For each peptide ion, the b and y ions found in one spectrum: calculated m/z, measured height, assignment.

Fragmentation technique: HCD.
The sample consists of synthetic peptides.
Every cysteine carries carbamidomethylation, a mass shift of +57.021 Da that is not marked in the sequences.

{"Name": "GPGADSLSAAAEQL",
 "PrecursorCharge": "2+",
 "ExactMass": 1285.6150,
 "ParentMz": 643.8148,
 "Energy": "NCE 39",
 "peak_list": [[398.167,100.0,"b5"],[132.102,92.1,"y1"],[756.352,57.0,"b9"],[212.103,55.4,"b3"],[260.160,50.2,"y2"],[155.081,45.8,"b2"],[283.140,41.7,"b4"],[827.389,36.0,"b10"],[485.199,25.6,"b6"],[598.283,23.9,"b7"],[685.315,17.6,"b8"],[898.427,12.4,"b11"]]}

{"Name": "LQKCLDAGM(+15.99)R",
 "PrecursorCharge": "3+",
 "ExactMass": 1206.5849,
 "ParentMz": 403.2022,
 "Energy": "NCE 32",
 "peak_list": [[450.213,100.0,"y4"],[565.240,79.2,"y5"],[379.176,66.7,"y3"],[838.355,54.0,"y7"],[175.119,48.9,"y1"],[678.324,39.6,"y6"],[483.728,28.1,"y8²⁺"],[530.276,28.0,"b4"],[242.150,24.0,"b2"],[517.244,17.4,"b9²⁺"],[322.154,9.1,"y2"],[443.726,6.4,"b8²⁺"],[370.245,4.9,"b3"],[379.697,4.7,"b6²⁺"],[225.610,4.3,"y4²⁺"],[643.360,2.9,"b5"],[265.641,2.5,"b4²⁺"],[190.092,2.5,"y3²⁺"]]}

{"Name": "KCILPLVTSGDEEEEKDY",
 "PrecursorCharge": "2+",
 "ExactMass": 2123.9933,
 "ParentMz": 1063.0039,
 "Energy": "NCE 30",
 "peak_list": [[515.301,100.0,"b4"],[402.217,41.4,"b3"],[824.506,35.6,"b7"],[425.203,28.5,"y3"],[972.467,28.0,"b17²⁺"],[289.133,21.8,"b2"],[1301.502,20.4,"y11"],[725.438,16.1,"b6"],[554.246,12.8,"y4"],[941.373,11.7,"y7"],[925.554,10.2,"b8"],[1200.454,9.8,"y10"],[1113.422,6.8,"y9"],[1184.634,6.1,"b11"],[1400.570,6.0,"y12"],[805.857,5.7,"y14²⁺"],[812.331,5.6,"y6"],[683.288,5.6,"y5"],[1610.707,5.1,"y14"],[612.354,4.5,"b5"],[862.399,3.8,"y15²⁺"],[1056.400,3.0,"y8"],[914.953,2.5,"b16²⁺"],[1012.586,2.3,"b9"],[1313.677,2.1,"b12"],[1513.654,2.1,"y13"],[998.956,2.0,"y17²⁺"],[1069.607,2.0,"b10"],[1442.720,1.9,"b13"],[786.385,1.7,"b14²⁺"]]}